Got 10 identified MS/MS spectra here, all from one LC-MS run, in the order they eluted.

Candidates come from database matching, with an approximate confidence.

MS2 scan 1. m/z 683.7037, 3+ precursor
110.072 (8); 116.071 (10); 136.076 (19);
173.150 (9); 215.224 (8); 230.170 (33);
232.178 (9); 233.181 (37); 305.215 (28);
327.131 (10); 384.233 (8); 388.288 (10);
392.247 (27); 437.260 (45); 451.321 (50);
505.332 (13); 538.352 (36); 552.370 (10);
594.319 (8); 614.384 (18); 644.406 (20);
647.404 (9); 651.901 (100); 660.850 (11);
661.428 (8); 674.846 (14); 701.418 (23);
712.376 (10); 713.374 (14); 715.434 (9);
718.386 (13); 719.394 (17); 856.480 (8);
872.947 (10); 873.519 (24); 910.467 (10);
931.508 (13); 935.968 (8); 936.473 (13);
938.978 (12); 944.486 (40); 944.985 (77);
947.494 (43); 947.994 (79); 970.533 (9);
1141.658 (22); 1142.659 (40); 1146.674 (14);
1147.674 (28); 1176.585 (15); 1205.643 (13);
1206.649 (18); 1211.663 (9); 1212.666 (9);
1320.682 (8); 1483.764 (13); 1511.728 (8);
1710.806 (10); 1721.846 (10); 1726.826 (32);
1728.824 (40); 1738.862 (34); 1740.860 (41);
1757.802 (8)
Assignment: (tmtpro)-SIRPDNMSE(me)YSK(tmtpro), high
Molecular formula: C76[13C]14H147N19[15N]4O28S
Share of listed intensity explained: 27%
Annotation: 451.321 [y1+] | 538.352 [y2+] | 701.418 [y3+] | 931.508 [y5+] | 1176.585 [y7+] | 392.247 [b1+] | 505.332 [b2+] | 661.428 [b3+] | 873.519 [b5+] | 437.260 [b5++] | 674.846 [b9++] | 644.406 [b3-NH3+] | 856.480 [b5-NH3+] | 970.533 [b6-NH3+] | 594.319 [b8-H2O++] | 327.131 [internal PDN] | 136.076 [Imm-Y] | 305.215 [tag ion]

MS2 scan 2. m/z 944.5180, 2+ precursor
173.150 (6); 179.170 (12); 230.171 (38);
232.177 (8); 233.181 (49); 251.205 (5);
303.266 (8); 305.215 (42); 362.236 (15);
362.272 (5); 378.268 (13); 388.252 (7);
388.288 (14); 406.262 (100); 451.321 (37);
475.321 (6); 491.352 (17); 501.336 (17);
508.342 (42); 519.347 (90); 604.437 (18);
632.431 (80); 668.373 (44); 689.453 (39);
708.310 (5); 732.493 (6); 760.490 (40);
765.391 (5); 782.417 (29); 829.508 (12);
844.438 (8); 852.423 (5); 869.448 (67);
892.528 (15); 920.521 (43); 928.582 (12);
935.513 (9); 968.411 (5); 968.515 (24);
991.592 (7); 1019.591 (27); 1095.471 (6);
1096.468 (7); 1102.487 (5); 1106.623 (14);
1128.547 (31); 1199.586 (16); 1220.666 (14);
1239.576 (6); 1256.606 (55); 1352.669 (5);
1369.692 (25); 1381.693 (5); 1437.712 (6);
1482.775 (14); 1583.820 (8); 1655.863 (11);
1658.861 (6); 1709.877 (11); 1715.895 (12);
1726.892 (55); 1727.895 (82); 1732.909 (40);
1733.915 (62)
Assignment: (tmtpro)-TLLGAC(cam)VSNC(cam)GK(tmtpro), very high
Molecular formula: C67[13C]14H140N18[15N]4O24S2
Share of listed intensity explained: 66%
Annotation: 451.321 [y1+] | 508.342 [y2+] | 668.373 [y3+] | 782.417 [y4+] | 869.448 [y5+] | 968.515 [y6+] | 1128.547 [y7+] | 1199.586 [y8+] | 1256.606 [y9+] | 1369.692 [y10+] | 1482.775 [y11+] | 406.262 [b1+] | 519.347 [b2+] | 632.431 [b3+] | 689.453 [b4+] | 760.490 [b5+] | 920.521 [b6+] | 1019.591 [b7+] | 1106.623 [b8+] | 1220.666 [b9+] | 1437.712 [b11+] | 765.391 [y4-NH3+] | 852.423 [y5-NH3+] | 1239.576 [y9-NH3+] | 1352.669 [y10-NH3+] | 501.336 [b2-H2O+] | 378.268 [a1+] | 491.352 [a2+] | 604.437 [a3+] | 732.493 [a5+] | 892.528 [a6+] | 991.592 [a7+] | 935.513 [p-H2O++] | 305.215 [tag ion]

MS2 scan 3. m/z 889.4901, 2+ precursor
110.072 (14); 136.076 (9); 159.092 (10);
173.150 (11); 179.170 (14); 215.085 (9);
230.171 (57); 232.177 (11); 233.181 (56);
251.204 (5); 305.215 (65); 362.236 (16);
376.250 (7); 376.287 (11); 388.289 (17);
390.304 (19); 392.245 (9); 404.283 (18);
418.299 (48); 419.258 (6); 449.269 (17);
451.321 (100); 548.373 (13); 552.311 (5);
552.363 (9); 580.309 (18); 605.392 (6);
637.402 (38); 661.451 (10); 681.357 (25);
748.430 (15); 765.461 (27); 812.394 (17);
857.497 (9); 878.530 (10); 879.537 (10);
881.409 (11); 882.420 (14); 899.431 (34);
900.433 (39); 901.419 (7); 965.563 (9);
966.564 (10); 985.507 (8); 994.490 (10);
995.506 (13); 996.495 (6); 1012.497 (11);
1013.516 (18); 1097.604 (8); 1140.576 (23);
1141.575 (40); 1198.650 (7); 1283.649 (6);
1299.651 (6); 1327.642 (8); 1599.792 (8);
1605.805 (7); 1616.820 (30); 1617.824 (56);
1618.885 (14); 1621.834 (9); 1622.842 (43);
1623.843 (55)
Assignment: (tmtpro)-GSMTMSIQWK(tmtpro) isolated at M+1, very high
Molecular formula: C66[13C]14H131N15[15N]4O21S2
Share of listed intensity explained: 46%
Annotation: 451.321 [y1+] | 637.402 [y2+] | 765.461 [y3+] | 878.530 [y4+] | 965.563 [y5+] | 362.236 [b1+] | 449.269 [b2+] | 580.309 [b3+] | 681.357 [b4+] | 812.394 [b5+] | 899.431 [b6+] | 1012.497 [b7+] | 1140.576 [b8+] | 748.430 [y3-NH3+] | 881.409 [b6-H2O+] | 994.490 [b7-H2O+] | 552.311 [a3+] | 159.092 [Imm-W] | 305.215 [tag ion] | 879.537 [y4+ M+1] | 882.420 [b6-H2O+ M+1] | 900.433 [b6+ M+1] | 966.564 [y5+ M+1] | 1141.575 [b8+ M+1]

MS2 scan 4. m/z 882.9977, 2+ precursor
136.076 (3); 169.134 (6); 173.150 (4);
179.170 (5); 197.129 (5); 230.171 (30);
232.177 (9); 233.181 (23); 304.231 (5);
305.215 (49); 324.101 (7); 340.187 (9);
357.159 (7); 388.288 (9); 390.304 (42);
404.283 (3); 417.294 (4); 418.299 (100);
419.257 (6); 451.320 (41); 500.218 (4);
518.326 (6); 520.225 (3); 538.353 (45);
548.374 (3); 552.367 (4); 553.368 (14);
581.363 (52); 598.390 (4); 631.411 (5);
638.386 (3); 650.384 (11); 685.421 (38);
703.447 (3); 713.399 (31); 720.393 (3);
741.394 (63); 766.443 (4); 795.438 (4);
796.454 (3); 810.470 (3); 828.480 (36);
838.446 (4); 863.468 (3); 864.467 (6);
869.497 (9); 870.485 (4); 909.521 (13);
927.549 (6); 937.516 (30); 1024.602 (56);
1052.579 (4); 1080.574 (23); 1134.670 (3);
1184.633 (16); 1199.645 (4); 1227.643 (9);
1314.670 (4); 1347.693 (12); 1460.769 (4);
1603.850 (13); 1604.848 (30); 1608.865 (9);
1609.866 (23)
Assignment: (tmtpro)-LYC(cam)PVE(me)FSK(tmtpro), high
Molecular formula: C70[13C]14H131N13[15N]4O21S
Share of listed intensity explained: 75%
Annotation: 451.320 [y1+] | 538.353 [y2+] | 685.421 [y3+] | 828.480 [y4+] | 927.549 [y5+] | 1024.602 [y6+] | 1184.633 [y7+] | 1347.693 [y8+] | 418.299 [b1+] | 581.363 [b2+] | 741.394 [b3+] | 838.446 [b4+] | 937.516 [b5+] | 1080.574 [b6+] | 1227.643 [b7+] | 1314.670 [b8+] | 810.470 [y4-H2O+] | 390.304 [a1+] | 553.368 [a2+] | 713.399 [a3+] | 909.521 [a5+] | 1052.579 [a6+] | 1199.645 [a7+] | 169.134 [internal PV-CO] | 197.129 [internal PV] | 324.101 [internal YC(cam)] | 340.187 [internal PVE(me)] | 357.159 [internal C(cam)PV] | 500.218 [internal C(cam)PVE(me)] | 520.225 [internal YC(cam)PV] | 136.076 [Imm-Y] | 305.215 [tag ion]

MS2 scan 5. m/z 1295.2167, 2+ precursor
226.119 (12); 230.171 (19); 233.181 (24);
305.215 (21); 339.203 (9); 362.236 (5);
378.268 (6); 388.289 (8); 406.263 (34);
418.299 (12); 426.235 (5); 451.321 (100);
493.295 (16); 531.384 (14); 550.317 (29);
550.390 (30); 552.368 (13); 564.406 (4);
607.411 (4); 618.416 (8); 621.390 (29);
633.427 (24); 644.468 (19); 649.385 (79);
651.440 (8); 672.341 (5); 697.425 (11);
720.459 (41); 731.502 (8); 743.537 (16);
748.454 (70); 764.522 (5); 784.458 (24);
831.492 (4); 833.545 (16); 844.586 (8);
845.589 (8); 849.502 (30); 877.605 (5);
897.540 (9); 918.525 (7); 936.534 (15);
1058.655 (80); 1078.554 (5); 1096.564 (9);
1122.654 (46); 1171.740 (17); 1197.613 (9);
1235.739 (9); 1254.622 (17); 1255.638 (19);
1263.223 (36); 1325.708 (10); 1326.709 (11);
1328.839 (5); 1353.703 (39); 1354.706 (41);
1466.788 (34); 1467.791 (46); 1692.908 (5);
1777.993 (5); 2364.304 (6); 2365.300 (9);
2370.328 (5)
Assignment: (tmtpro)-TSGVVTSC(cam)TGVLPQLSM(ox)VK(tmtpro) isolated at M+1, high
Molecular formula: C99[13C]14H196N24[15N]4O35S2
Share of listed intensity explained: 77%
Annotation: 451.321 [y1+] | 550.390 [y2+] | 697.425 [y3+] | 784.458 [y4+] | 897.540 [y5+] | 1122.654 [y7+] | 1235.739 [y8+] | 406.263 [b1+] | 493.295 [b2+] | 550.317 [b3+] | 649.385 [b4+] | 748.454 [b5+] | 849.502 [b6+] | 936.534 [b7+] | 1096.564 [b8+] | 1197.613 [b9+] | 1353.703 [b11+] | 1466.788 [b12+] | 633.427 [y3-CH4SO+] | 833.545 [y5-CH4SO+] | 1058.655 [y7-CH4SO+] | 1171.740 [y8-CH4SO+] | 831.492 [b6-H2O+] | 918.525 [b7-H2O+] | 1078.554 [b8-H2O+] | 378.268 [a1+] | 621.390 [a4+] | 720.459 [a5+] | 1325.708 [a11+] | 226.119 [internal PQ] | 339.203 [internal LPQ] | 426.235 [internal PQLS] | 672.341 [internal PQLSM(ox)V] | 305.215 [tag ion] | 1326.709 [a11+ M+1] | 1354.706 [b11+ M+1] | 1467.791 [b12+ M+1]

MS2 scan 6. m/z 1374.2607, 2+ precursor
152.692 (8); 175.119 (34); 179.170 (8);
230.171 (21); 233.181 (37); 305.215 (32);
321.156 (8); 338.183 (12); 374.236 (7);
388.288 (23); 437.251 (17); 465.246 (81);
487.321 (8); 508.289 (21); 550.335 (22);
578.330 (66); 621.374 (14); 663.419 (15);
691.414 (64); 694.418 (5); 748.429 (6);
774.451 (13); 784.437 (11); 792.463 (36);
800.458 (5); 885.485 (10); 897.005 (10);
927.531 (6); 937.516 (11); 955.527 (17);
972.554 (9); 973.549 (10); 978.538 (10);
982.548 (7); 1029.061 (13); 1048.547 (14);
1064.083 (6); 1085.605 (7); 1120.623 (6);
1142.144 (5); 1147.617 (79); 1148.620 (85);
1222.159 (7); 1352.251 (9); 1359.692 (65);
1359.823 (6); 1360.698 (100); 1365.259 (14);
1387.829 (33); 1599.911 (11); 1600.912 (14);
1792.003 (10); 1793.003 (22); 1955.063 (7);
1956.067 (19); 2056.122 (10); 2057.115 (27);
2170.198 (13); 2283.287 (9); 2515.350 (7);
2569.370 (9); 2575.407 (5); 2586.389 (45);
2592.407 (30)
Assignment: (tmtpro)-C(cam)LLTYK(tmtpro)PDVYTYLGIYR isolated at M+1, very high
Molecular formula: C117[13C]14H202N24[15N]4O33S
Share of listed intensity explained: 74%
Annotation: 175.119 [y1+] | 338.183 [y2+] | 508.289 [y4+] | 621.374 [y5+] | 784.437 [y6+] | 885.485 [y7+] | 1048.547 [y8+] | 1147.617 [y9+] | 1359.692 [y11+] | 1792.003 [y12+] | 1955.063 [y13+] | 2056.122 [y14+] | 465.246 [b1+] | 578.330 [b2+] | 691.414 [b3+] | 792.463 [b4+] | 955.527 [b5+] | 1387.829 [b6+] | 1599.911 [b8+] | 800.458 [b8++] | 321.156 [y2-NH3+] | 774.451 [b4-H2O+] | 937.516 [b5-H2O+] | 437.251 [a1+] | 550.335 [a2+] | 663.419 [a3+] | 927.531 [a5+] | 1365.259 [p-NH3++] | 305.215 [tag ion] | 1148.620 [y9+ M+1] | 1360.698 [y11+ M+1] | 1600.912 [b8+ M+1] | 1793.003 [y12+ M+1] | 1956.067 [y13+ M+1] | 2057.115 [y14+ M+1]

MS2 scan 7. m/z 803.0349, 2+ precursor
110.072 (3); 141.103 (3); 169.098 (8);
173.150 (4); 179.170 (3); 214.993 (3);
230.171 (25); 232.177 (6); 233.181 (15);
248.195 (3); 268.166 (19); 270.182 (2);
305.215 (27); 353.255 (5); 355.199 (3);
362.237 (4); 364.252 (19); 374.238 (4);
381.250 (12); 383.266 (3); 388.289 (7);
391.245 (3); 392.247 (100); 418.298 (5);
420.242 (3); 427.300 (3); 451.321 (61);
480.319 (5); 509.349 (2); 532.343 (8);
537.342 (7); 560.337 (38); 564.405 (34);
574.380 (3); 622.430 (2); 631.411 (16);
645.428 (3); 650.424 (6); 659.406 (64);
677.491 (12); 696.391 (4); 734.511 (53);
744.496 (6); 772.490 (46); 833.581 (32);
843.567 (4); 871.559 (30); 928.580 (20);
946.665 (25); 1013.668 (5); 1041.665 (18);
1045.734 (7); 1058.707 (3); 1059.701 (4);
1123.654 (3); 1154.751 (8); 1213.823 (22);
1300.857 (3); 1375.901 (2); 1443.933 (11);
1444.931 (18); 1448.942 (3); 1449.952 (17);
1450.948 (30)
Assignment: (tmtpro)-SPAVIVGLLK(tmtpro), very high
Molecular formula: C63[13C]14H135N13[15N]4O18
Share of listed intensity explained: 77%
Annotation: 451.321 [y1+] | 564.405 [y2+] | 677.491 [y3+] | 734.511 [y4+] | 833.581 [y5+] | 946.665 [y6+] | 1045.734 [y7+] | 1213.823 [y9+] | 392.247 [b1+] | 560.337 [b3+] | 659.406 [b4+] | 772.490 [b5+] | 871.559 [b6+] | 928.580 [b7+] | 1041.665 [b8+] | 1154.751 [b9+] | 364.252 [a1+] | 532.343 [a3+] | 631.411 [a4+] | 744.496 [a5+] | 843.567 [a6+] | 1013.668 [a8+] | 141.103 [internal PA-CO] | 169.098 [internal PA] | 268.166 [internal PAV] | 270.182 [internal IVG] | 381.250 [internal PAVI] | 383.266 [internal AVIV] | 480.319 [internal PAVIV] | 537.342 [internal PAVIVG] | 305.215 [tag ion]

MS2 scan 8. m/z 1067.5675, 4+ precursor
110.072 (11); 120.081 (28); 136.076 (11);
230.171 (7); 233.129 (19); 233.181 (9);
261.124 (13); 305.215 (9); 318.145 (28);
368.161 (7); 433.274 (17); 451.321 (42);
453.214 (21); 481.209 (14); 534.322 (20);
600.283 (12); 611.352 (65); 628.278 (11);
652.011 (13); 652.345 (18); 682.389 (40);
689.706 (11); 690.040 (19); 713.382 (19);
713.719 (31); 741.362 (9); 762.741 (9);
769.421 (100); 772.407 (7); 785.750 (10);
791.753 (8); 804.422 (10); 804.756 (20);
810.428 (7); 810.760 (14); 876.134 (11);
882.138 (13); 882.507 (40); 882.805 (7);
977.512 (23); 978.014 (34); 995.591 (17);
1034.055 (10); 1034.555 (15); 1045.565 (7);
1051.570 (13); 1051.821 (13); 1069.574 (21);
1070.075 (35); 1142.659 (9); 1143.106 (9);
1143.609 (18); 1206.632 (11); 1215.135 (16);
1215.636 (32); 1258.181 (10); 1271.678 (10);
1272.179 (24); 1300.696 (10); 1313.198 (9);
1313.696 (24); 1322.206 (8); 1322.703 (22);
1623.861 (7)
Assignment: (tmtpro)-QTPLTC(cam)SGHTRPVVDLAFSGITPYGYFLISAC(cam)K(tmtpro) isolated at M+2, very high
Molecular formula: C181[13C]14H304N44[15N]4O54S2
Share of listed intensity explained: 83%
Annotation: 451.321 [y1+] | 611.352 [y2+] | 682.389 [y3+] | 769.421 [y4+] | 882.507 [y5+] | 995.591 [y6+] | 1142.659 [y7+] | 1313.198 [y21++] | 433.274 [b1+] | 534.322 [b2+] | 772.407 [b11++] | 977.512 [b15++] | 652.011 [b15+++] | 1034.055 [b16++] | 689.706 [b16+++] | 1069.574 [b17++] | 713.382 [b17+++] | 1143.106 [b18++] | 1215.135 [b20++] | 810.428 [b20+++] | 1271.678 [b21++] | 1322.206 [b22++] | 1206.632 [b20-NH3++] | 1313.696 [b22-NH3++] | 233.129 [internal PY-CO] | 261.124 [internal PY] | 318.145 [internal PYG] | 368.161 [internal GYF] | 481.209 [internal PYGY] | 628.278 [internal PYGYF] | 741.362 [internal PYGYFL] | 110.072 [Imm-H] | 120.081 [Imm-F] | 136.076 [Imm-Y] | 305.215 [tag ion] | 652.345 [b15+++ M+1] | 690.040 [b16+++ M+1] | 713.719 [b17+++ M+1] | 810.760 [b20+++ M+1] | 978.014 [b15++ M+1] | 1034.555 [b16++ M+1] | 1070.075 [b17++ M+1] | 1143.609 [b18++ M+1] | 1215.636 [b20++ M+1] | 1272.179 [b21++ M+1] | 1322.703 [b22++ M+1]

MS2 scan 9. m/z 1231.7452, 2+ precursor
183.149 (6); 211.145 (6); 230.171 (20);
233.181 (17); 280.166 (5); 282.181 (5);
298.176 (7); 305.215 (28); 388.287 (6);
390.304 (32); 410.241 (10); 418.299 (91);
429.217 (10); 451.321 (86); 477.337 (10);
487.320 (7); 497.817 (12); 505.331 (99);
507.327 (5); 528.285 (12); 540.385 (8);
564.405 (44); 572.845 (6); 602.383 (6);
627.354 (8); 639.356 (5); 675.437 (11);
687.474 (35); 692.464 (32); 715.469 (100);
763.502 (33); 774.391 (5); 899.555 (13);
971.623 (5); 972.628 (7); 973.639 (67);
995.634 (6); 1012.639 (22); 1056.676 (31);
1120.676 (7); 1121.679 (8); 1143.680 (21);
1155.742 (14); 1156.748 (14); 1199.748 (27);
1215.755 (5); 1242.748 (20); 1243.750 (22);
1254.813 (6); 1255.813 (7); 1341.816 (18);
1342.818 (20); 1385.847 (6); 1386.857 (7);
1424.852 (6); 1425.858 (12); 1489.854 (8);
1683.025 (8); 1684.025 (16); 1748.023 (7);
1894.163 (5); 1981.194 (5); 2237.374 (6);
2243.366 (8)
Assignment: (tmtpro)-LSPLPSLMVVM(ox)PLAQIK(tmtpro) isolated at M+1, very high
Molecular formula: C101[13C]14H199N21[15N]4O28S2
Share of listed intensity explained: 86%
Annotation: 451.321 [y1+] | 564.405 [y2+] | 692.464 [y3+] | 763.502 [y4+] | 973.639 [y6+] | 1120.676 [y7+] | 418.299 [b1+] | 505.331 [b2+] | 602.383 [b3+] | 715.469 [b4+] | 899.555 [b6+] | 1012.639 [b7+] | 1143.680 [b8+] | 1242.748 [b9+] | 1341.816 [b10+] | 675.437 [y3-NH3+] | 1056.676 [y7-CH4SO+] | 1155.742 [y8-CH4SO+] | 1254.813 [y9-CH4SO+] | 1385.847 [y10-CH4SO+] | 1683.025 [y13-CH4SO+] | 487.320 [b2-H2O+] | 1424.852 [b11-CH4SO+] | 390.304 [a1+] | 477.337 [a2+] | 687.474 [a4+] | 183.149 [internal PL-CO] | 211.145 [internal PL] | 280.166 [internal SPL-H2O] | 282.181 [internal PLA] | 298.176 [internal SPL] | 410.241 [internal PLAQ] | 429.217 [internal PSLM] | 528.285 [internal PSLMV] | 627.354 [internal PSLMVV] | 639.356 [internal PLPSLM] | 305.215 [tag ion] | 1121.679 [y7+ M+1] | 1156.748 [y8-CH4SO+ M+1] | 1243.750 [b9+ M+1] | 1255.813 [y9-CH4SO+ M+1] | 1342.818 [b10+ M+1] | 1386.857 [y10-CH4SO+ M+1] | 1425.858 [b11-CH4SO+ M+1] | 1684.025 [y13-CH4SO+ M+1]

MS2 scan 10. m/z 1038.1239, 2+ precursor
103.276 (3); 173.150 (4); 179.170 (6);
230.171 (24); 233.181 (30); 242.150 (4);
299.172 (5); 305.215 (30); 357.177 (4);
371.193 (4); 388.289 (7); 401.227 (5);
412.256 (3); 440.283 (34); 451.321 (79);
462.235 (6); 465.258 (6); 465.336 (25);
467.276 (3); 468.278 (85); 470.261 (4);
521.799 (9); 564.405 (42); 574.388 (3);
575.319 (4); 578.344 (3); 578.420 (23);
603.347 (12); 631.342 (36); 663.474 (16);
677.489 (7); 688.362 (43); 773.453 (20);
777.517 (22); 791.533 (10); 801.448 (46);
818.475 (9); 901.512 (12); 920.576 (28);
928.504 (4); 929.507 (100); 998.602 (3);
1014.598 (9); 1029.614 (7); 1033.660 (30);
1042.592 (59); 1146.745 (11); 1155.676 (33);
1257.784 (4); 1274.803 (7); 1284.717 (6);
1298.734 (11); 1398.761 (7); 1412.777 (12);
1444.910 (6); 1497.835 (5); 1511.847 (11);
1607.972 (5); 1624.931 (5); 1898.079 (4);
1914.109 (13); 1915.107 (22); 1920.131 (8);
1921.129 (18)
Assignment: (tmtpro)-YYGLQILE(me)NVIK(tmtpro), high
Molecular formula: C86[13C]14H161N17[15N]4O25
Share of listed intensity explained: 76%
Annotation: 451.321 [y1+] | 564.405 [y2+] | 663.474 [y3+] | 777.517 [y4+] | 920.576 [y5+] | 1033.660 [y6+] | 1146.745 [y7+] | 1274.803 [y8+] | 1444.910 [y10+] | 1607.972 [y11+] | 468.278 [b1+] | 631.342 [b2+] | 688.362 [b3+] | 801.448 [b4+] | 929.507 [b5+] | 1042.592 [b6+] | 1155.676 [b7+] | 1298.734 [b8+] | 1412.777 [b9+] | 1511.847 [b10+] | 1624.931 [b11+] | 1257.784 [y8-NH3+] | 440.283 [a1+] | 603.347 [a2+] | 773.453 [a4+] | 901.512 [a5+] | 1014.598 [a6+] | 1029.614 [p-NH3++] | 242.150 [internal LQ] | 299.172 [internal GLQ] | 357.177 [internal E(me)NV] | 371.193 [internal LE(me)N] | 412.256 [internal GLQI] | 462.235 [internal YGLQ] | 470.261 [internal LE(me)NV] | 305.215 [tag ion]

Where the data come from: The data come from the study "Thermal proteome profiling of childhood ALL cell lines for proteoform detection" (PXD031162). The material is from Homo sapiens. Cells heated 3 min at 8 temperatures (41–63 °C), freeze-thaw lysis, soluble fraction digested with Lys-C/trypsin, TMTpro 16-plex labeled (two cell lines per set), HiRIEF fractionation (pI 3-10), nanoLC C18 on Q Exactive HF, DDA top5 HCD. The sample: material: cells; health: childhood B cell precursor acute lymphoblastic leukemia; extract: soluble protein after heat treatment; fraction: 56. The protease used was trypsin. Which instrument and fragmentation? Q Exactive HF and HCD.